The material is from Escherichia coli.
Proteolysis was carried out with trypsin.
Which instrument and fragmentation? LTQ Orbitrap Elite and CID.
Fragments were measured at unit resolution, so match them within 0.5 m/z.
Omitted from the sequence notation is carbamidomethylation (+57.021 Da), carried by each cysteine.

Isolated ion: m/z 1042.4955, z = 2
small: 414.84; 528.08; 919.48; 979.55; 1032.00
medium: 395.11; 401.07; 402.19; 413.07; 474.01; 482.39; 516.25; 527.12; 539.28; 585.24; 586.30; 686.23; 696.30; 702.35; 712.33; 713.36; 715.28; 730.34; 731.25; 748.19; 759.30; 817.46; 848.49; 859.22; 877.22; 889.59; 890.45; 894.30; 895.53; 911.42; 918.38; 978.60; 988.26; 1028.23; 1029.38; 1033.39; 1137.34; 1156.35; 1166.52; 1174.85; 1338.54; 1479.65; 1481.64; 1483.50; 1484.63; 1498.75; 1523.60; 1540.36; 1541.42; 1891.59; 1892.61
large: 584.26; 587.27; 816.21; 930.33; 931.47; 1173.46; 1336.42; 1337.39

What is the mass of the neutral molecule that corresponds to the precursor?
2082.976 Da, obtained as 2 × (m/z − 1.00728).

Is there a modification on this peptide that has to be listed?
No.

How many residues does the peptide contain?
Peptide length = 19 residues.

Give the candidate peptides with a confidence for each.
1. QTSLNGFYQDNGGDADLLR (prob. 0.99)

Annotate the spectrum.
| m/z | ion |
|---|---|
| 401.07 | y3 |
| 516.25 | y4 |
| 587.27 | y5 |
| 702.35 | y6 |
| 759.30 | y7 |
| 816.21 | y8 |
| 930.33 | y9 |
| 1173.46 | y11 |
| 1336.42 | y12 |
| 1483.50 | y13 |
| 978.60 | y18(2+) |
| 748.19 | b7 |
| 911.42 | b8 |
| 1156.35 | y11-17 |
| 1523.60 | y14-17 |
| 413.07 | b4-17 |
| 527.12 | b5-17 |
| 584.26 | b6-17 |
| 730.34 | b7-18 |
| 731.25 | b7-17 |
| 894.30 | b8-17 |
| 1137.34 | b10-17 |
| 1891.59 | b18-18 |
| 1892.61 | b18-17 |
| 1033.39 | parent-18(2+) |
| 585.24 | b6-17 13C |
| 1337.39 | y12 13C |

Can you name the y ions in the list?
y3, y4, y5, y6, y7, y8, y9, y11, y12, y13 and y18.

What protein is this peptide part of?
Cell division protein ZapD (zapD, Q8X988), residues 184 to 202.

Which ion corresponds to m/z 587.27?
m/z: 587.27 | Ion: y5 | Description: the last 5 residues (ADLLR), charge 1+

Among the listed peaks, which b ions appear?
b7 and b8.